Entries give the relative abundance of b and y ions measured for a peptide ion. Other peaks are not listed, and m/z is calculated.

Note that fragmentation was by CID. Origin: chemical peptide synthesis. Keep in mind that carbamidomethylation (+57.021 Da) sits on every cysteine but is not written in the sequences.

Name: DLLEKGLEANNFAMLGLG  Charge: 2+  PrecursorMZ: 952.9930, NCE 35
	m/z: 1716.863 | I: 2 [b16+]
	m/z: 1659.841 | I: 4 [b15+]
	m/z: 1546.757 | I: 18 [b14+]
	m/z: 1434.741 | I: 3 [y14+]
	m/z: 1415.717 | I: 17 [b13+]
	m/z: 1344.679 | I: 13 [b12+]
	m/z: 1306.646 | I: 5 [y13+]
	m/z: 1197.611 | I: 8 [b11+]
	m/z: 1136.541 | I: 13 [y11+]
	m/z: 1083.568 | I: 10 [b10+]
	m/z: 1007.498 | I: 15 [y10+]
	m/z: 969.525 | I: 14 [b9+]
	m/z: 936.461 | I: 11 [y9+]
	m/z: 915.477 | I: 100 [b17++]
	m/z: 898.488 | I: 37 [b8+]
	m/z: 895.479 | I: 1 [y17++]
	m/z: 858.935 | I: 59 [b16++]
	m/z: 838.937 | I: 3 [y16++]
	m/z: 830.424 | I: 42 [b15++]
	m/z: 822.418 | I: 14 [y8+]
	m/z: 782.395 | I: 4 [y15++]
	m/z: 773.882 | I: 22 [b14++]
	m/z: 769.445 | I: 21 [b7+]
	m/z: 717.874 | I: 2 [y14++]
	m/z: 708.375 | I: 11 [y7+]
	m/z: 672.843 | I: 2 [b12++]
	m/z: 656.361 | I: 3 [b6+]
	m/z: 599.340 | I: 3 [b5+]
	m/z: 561.307 | I: 5 [y6+]
	m/z: 490.269 | I: 6 [y5+]
	m/z: 471.245 | I: 5 [b4+]
	m/z: 359.229 | I: 5 [y4+]
	m/z: 342.202 | I: 2 [b3+]

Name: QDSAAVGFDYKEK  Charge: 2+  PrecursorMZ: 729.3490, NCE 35
	m/z: 1329.632 | I: 2 [y12+]
	m/z: 1311.585 | I: 4 [b12+]
	m/z: 1214.605 | I: 9 [y11+]
	m/z: 1182.543 | I: 4 [b11+]
	m/z: 1127.573 | I: 5 [y10+]
	m/z: 1056.536 | I: 15 [y9+]
	m/z: 1054.448 | I: 2 [b10+]
	m/z: 985.499 | I: 33 [y8+]
	m/z: 891.384 | I: 8 [b9+]
	m/z: 886.430 | I: 100 [y7+]
	m/z: 829.409 | I: 12 [y6+]
	m/z: 776.357 | I: 2 [b8+]
	m/z: 682.341 | I: 12 [y5+]
	m/z: 665.320 | I: 7 [y12++]
	m/z: 656.296 | I: 4 [b12++]
	m/z: 629.289 | I: 2 [b7+]
	m/z: 607.806 | I: 48 [y11++]
	m/z: 572.267 | I: 7 [b6+]
	m/z: 567.314 | I: 22 [y4+]
	m/z: 564.290 | I: 3 [y10++]
	m/z: 528.772 | I: 6 [y9++]
	m/z: 493.253 | I: 2 [y8++]
	m/z: 473.199 | I: 4 [b5+]
	m/z: 404.250 | I: 3 [y3+]
	m/z: 402.162 | I: 1 [b4+]
	m/z: 331.125 | I: 2 [b3+]
	m/z: 276.155 | I: 4 [y2+]
	m/z: 244.093 | I: 3 [b2+]

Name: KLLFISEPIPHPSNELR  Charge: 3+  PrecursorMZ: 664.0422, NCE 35
	m/z: 1275.746 | I: 3 [b11+]
	m/z: 1159.622 | I: 7 [y10+]
	m/z: 1062.569 | I: 2 [y9+]
	m/z: 1041.634 | I: 50 [b9+]
	m/z: 949.485 | I: 41 [y8+]
	m/z: 931.512 | I: 54 [y16++]
	m/z: 928.550 | I: 4 [b8+]
	m/z: 908.504 | I: 4 [b16++]
	m/z: 874.970 | I: 64 [y15++]
	m/z: 852.432 | I: 49 [y7+]
	m/z: 831.497 | I: 31 [b7+]
	m/z: 818.428 | I: 47 [y14++]
	m/z: 744.894 | I: 34 [y13++]
	m/z: 715.373 | I: 100 [y6+]
	m/z: 702.455 | I: 3 [b6+]
	m/z: 688.352 | I: 29 [y12++]
	m/z: 686.903 | I: 2 [b12++]
	m/z: 644.836 | I: 9 [y11++]
	m/z: 638.377 | I: 30 [b11++]
	m/z: 618.321 | I: 5 [y5+]
	m/z: 615.423 | I: 23 [b5+]
	m/z: 580.315 | I: 30 [y10++]
	m/z: 569.847 | I: 5 [b10++]
	m/z: 531.289 | I: 2 [y4+]
	m/z: 502.339 | I: 10 [b4+]
	m/z: 475.246 | I: 70 [y8++]
	m/z: 464.779 | I: 2 [b8++]
	m/z: 426.720 | I: 5 [y7++]
	m/z: 417.246 | I: 2 [y3+]
	m/z: 358.190 | I: 4 [y6++]
	m/z: 355.270 | I: 6 [b3+]
	m/z: 288.203 | I: 20 [y2+]
	m/z: 242.186 | I: 3 [b2+]

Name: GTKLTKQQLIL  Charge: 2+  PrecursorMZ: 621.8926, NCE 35
	m/z: 1111.683 | I: 2 [b10+]
	m/z: 998.599 | I: 15 [b9+]
	m/z: 956.614 | I: 14 [y8+]
	m/z: 885.515 | I: 8 [b8+]
	m/z: 843.530 | I: 17 [y7+]
	m/z: 757.457 | I: 5 [b7+]
	m/z: 742.482 | I: 11 [y6+]
	m/z: 629.398 | I: 4 [b6+]
	m/z: 614.387 | I: 5 [y5+]
	m/z: 593.382 | I: 19 [y10++]
	m/z: 556.345 | I: 100 [b10++]
	m/z: 542.858 | I: 31 [y9++]
	m/z: 501.303 | I: 24 [b5+]
	m/z: 499.803 | I: 27 [b9++]
	m/z: 486.329 | I: 6 [y4+]
	m/z: 478.811 | I: 1 [y8++]
	m/z: 443.261 | I: 6 [b8++]
	m/z: 422.269 | I: 1 [y7++]
	m/z: 400.255 | I: 13 [b4+]
	m/z: 371.745 | I: 2 [y6++]
	m/z: 358.270 | I: 2 [y3+]
	m/z: 315.203 | I: 1 [b6++]
	m/z: 287.171 | I: 2 [b3+]
	m/z: 245.186 | I: 5 [y2+]

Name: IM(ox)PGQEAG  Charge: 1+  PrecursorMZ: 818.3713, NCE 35
	m/z: 743.339 | I: 10 [b7+]
	m/z: 672.302 | I: 7 [b6+]
	m/z: 558.252 | I: 100 [y6+]
	m/z: 543.260 | I: 3 [b5+]

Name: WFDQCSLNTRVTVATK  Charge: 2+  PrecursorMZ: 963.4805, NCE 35
	m/z: 1779.848 | I: 12 [b15+]
	m/z: 1678.801 | I: 29 [b14+]
	m/z: 1607.763 | I: 35 [b13+]
	m/z: 1592.806 | I: 10 [y14+]
	m/z: 1508.695 | I: 10 [b12+]
	m/z: 1477.779 | I: 4 [y13+]
	m/z: 1407.647 | I: 19 [b11+]
	m/z: 1349.721 | I: 25 [y12+]
	m/z: 1308.579 | I: 8 [b10+]
	m/z: 1189.690 | I: 25 [y11+]
	m/z: 1102.658 | I: 6 [y10+]
	m/z: 989.574 | I: 25 [y9+]
	m/z: 937.387 | I: 33 [b7+]
	m/z: 890.428 | I: 19 [b15++]
	m/z: 875.531 | I: 19 [y8+]
	m/z: 870.441 | I: 31 [y15++]
	m/z: 839.904 | I: 29 [b14++]
	m/z: 824.303 | I: 23 [b6+]
	m/z: 796.907 | I: 46 [y14++]
	m/z: 774.483 | I: 21 [y7+]
	m/z: 754.851 | I: 6 [b12++]
	m/z: 739.393 | I: 85 [y13++]
	m/z: 737.271 | I: 100 [b5+]
	m/z: 704.327 | I: 2 [b11++]
	m/z: 675.364 | I: 4 [y12++]
	m/z: 618.382 | I: 6 [y6+]
	m/z: 577.241 | I: 8 [b4+]
	m/z: 551.833 | I: 38 [y10++]
	m/z: 519.314 | I: 8 [y5+]
	m/z: 495.291 | I: 4 [y9++]
	m/z: 449.182 | I: 10 [b3+]
	m/z: 418.266 | I: 6 [y4+]
	m/z: 334.155 | I: 8 [b2+]
	m/z: 319.198 | I: 19 [y3+]

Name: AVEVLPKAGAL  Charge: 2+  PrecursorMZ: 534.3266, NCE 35
	m/z: 936.551 | I: 8 [b10+]
	m/z: 897.540 | I: 10 [y9+]
	m/z: 808.493 | I: 1 [b8+]
	m/z: 768.498 | I: 18 [y8+]
	m/z: 669.429 | I: 27 [y7+]
	m/z: 609.361 | I: 1 [b6+]
	m/z: 556.345 | I: 100 [y6+]
	m/z: 512.308 | I: 57 [b5+]
	m/z: 498.808 | I: 6 [y10++]
	m/z: 468.779 | I: 11 [b10++]
	m/z: 459.293 | I: 3 [y5+]
	m/z: 449.274 | I: 21 [y9++]
	m/z: 399.224 | I: 22 [b4+]
	m/z: 300.155 | I: 9 [b3+]
	m/z: 278.676 | I: 2 [y6++]
	m/z: 171.113 | I: 4 [b2+]

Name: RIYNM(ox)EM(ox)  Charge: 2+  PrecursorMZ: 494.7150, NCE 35
	m/z: 823.377 | I: 100 [b6+]
	m/z: 719.237 | I: 26 [y5+]
	m/z: 694.334 | I: 58 [b5+]
	m/z: 556.174 | I: 65 [y4+]
	m/z: 547.299 | I: 45 [b4+]
	m/z: 442.131 | I: 35 [y3+]
	m/z: 433.256 | I: 84 [b3+]
	m/z: 412.192 | I: 13 [b6++]
	m/z: 347.671 | I: 3 [b5++]
	m/z: 295.096 | I: 21 [y2+]
	m/z: 270.192 | I: 26 [b2+]
	m/z: 166.053 | I: 37 [y1+]

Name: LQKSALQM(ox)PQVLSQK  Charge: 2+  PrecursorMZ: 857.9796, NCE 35
	m/z: 1473.809 | I: 6 [y13+]
	m/z: 1440.788 | I: 6 [b13+]
	m/z: 1353.756 | I: 26 [b12+]
	m/z: 1345.714 | I: 39 [y12+]
	m/z: 1258.682 | I: 23 [y11+]
	m/z: 1240.672 | I: 19 [b11+]
	m/z: 1187.645 | I: 29 [y10+]
	m/z: 1141.603 | I: 6 [b10+]
	m/z: 1074.561 | I: 32 [y9+]
	m/z: 946.503 | I: 39 [y8+]
	m/z: 916.492 | I: 32 [b8+]
	m/z: 801.438 | I: 6 [y14++]
	m/z: 799.467 | I: 100 [y7+]
	m/z: 784.927 | I: 6 [b14++]
	m/z: 769.457 | I: 26 [b7+]
	m/z: 737.408 | I: 71 [y13++]
	m/z: 702.414 | I: 3 [y6+]
	m/z: 641.398 | I: 23 [b6+]
	m/z: 574.356 | I: 10 [y5+]
	m/z: 528.314 | I: 13 [b5+]
	m/z: 475.287 | I: 19 [y4+]
	m/z: 457.277 | I: 10 [b4+]
	m/z: 400.237 | I: 6 [y7++]
	m/z: 370.245 | I: 6 [b3+]
	m/z: 362.203 | I: 23 [y3+]

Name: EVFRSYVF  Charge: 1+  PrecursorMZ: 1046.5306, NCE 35
	m/z: 917.488 | I: 60 [y7+]
	m/z: 881.452 | I: 100 [b7+]
	m/z: 818.420 | I: 10 [y6+]
	m/z: 782.383 | I: 29 [b6+]
	m/z: 671.351 | I: 6 [y5+]
	m/z: 619.320 | I: 10 [b5+]
	m/z: 532.288 | I: 25 [b4+]
	m/z: 515.250 | I: 6 [y4+]

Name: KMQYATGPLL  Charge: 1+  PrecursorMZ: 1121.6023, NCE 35
	m/z: 993.507 | I: 6 [y9+]
	m/z: 990.508 | I: 100 [b9+]
	m/z: 877.424 | I: 10 [b8+]
	m/z: 862.467 | I: 10 [y8+]
	m/z: 780.371 | I: 38 [b7+]
	m/z: 734.408 | I: 9 [y7+]
	m/z: 723.349 | I: 30 [b6+]
	m/z: 622.302 | I: 34 [b5+]
	m/z: 571.345 | I: 4 [y6+]
	m/z: 551.265 | I: 10 [b4+]
	m/z: 500.308 | I: 6 [y5+]
	m/z: 399.260 | I: 2 [y4+]
	m/z: 388.201 | I: 2 [b3+]
	m/z: 342.239 | I: 2 [y3+]